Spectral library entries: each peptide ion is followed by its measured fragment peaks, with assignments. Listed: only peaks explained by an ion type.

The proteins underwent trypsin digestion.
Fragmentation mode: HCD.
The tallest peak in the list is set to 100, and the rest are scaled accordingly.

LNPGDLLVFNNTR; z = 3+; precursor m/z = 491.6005
(112.087 3) = Imm-R-NH3;
(120.081 71) = Imm-F;
(155.082 4) = internal PG;
(158.092 4) = y1-NH3;
(175.119 18) = y1;
(200.140 5) = a2;
(211.107 10) = b2-NH3;
(228.134 13) = b2;
(262.119 5) = internal FN;
(270.109 55) = internal PGD;
(276.167 5) = y2;
(326.166 5) = y5^2+;
(373.183 6) = y3-NH3;
(383.193 27) = internal PGDL;
(384.151 5) = internal NPGD;
(390.210 11) = y3;
(480.209 6) = b5-NH3;
(487.227 9) = y4-NH3;
(496.277 18) = internal PGDLL;
(497.236 7) = b5;
(504.253 45) = y4;
(582.322 6) = a6;
(593.293 16) = b6-NH3;
(595.345 4) = internal PGDLLV;
(610.319 13) = b6;
(634.296 9) = y5-NH3;
(651.321 100) = y5;
(706.382 8) = b7-NH3;
(723.402 4) = b7;
(750.389 43) = y6;
(863.473 14) = y7;
(976.555 4) = y8;
(1091.586 5) = y9;
(1148.609 6) = y10
Assignment confidence: almost certain, 99%

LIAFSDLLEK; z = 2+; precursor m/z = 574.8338
(120.081 10) = Imm-F;
(129.102 5) = y1-H2O;
(130.086 3) = y1-NH3;
(147.113 6) = y1;
(157.134 3) = internal IA-CO;
(185.128 3) = internal IA;
(191.118 9) = internal AF-CO;
(199.181 100) = a2;
(219.113 6) = internal AF;
(227.176 31) = b2;
(229.119 2) = internal DL;
(243.134 2) = internal LE;
(258.145 6) = y2-H2O;
(276.155 8) = y2;
(298.212 6) = b3;
(306.144 1) = internal AFS;
(316.150 7) = internal SDL;
(350.135 5) = internal FSD;
(389.240 11) = y3;
(421.172 8) = internal AFSD;
(429.235 3) = internal SDLL;
(463.220 4) = internal FSDL;
(502.324 10) = y4;
(617.350 5) = y5;
(619.344 3) = a6;
(629.327 2) = b6-H2O;
(647.341 7) = b6;
(704.383 19) = y6;
(851.452 19) = y7;
(904.480 2) = y8-H2O;
(922.488 68) = y8;
(1035.571 6) = y9
Assignment confidence: almost certain, 99%

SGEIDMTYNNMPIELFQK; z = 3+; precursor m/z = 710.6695
(101.071 5) = Imm-Q;
(102.055 13) = Imm-E;
(104.053 48) = Imm-M;
(117.066 5) = a2;
(120.081 13) = Imm-F;
(129.102 9) = y1-H2O;
(130.086 5) = y1-NH3;
(136.076 26) = Imm-Y;
(145.061 15) = b2;
(147.113 9) = y1;
(183.149 17) = internal PI-CO;
(187.072 5) = internal GE;
(211.145 7) = internal PI;
(215.139 5) = internal EI-CO;
(229.093 7) = internal NN;
(233.094 3) = internal MT;
(237.124 6) = internal TY-CO;
(243.134 8) = internal EI;
(257.161 5) = y2-H2O;
(258.145 8) = y2-NH3;
(265.118 4) = internal TY;
(274.104 35) = b3;
(275.172 8) = y2;
(276.135 5) = internal FQ;
(278.114 4) = internal YN;
(330.112 5) = internal DMT-H2O;
(340.187 23) = internal PIE;
(348.122 5) = internal DMT;
(359.192 4) = a4;
(387.184 5) = b4;
(392.157 4) = internal YNN;
(422.240 17) = y3;
(437.756 15) = y7^2+;
(453.271 18) = internal PIEL;
(484.207 5) = b5-H2O;
(502.215 8) = b5;
(535.324 14) = y4;
(600.339 8) = internal PIELF;
(633.255 4) = b6;
(646.358 4) = y5-H2O;
(664.367 19) = y5;
(716.293 7) = b7-H2O;
(728.399 6) = internal PIELFQ;
(734.305 6) = b7;
(777.451 11) = y6;
(874.504 100) = y7;
(879.350 6) = b8-H2O;
(1005.545 7) = y8;
(1011.406 3) = b9;
(1108.431 4) = b10-NH3;
(1119.586 3) = y9;
(1125.450 6) = b10
Assignment confidence: almost certain, 99%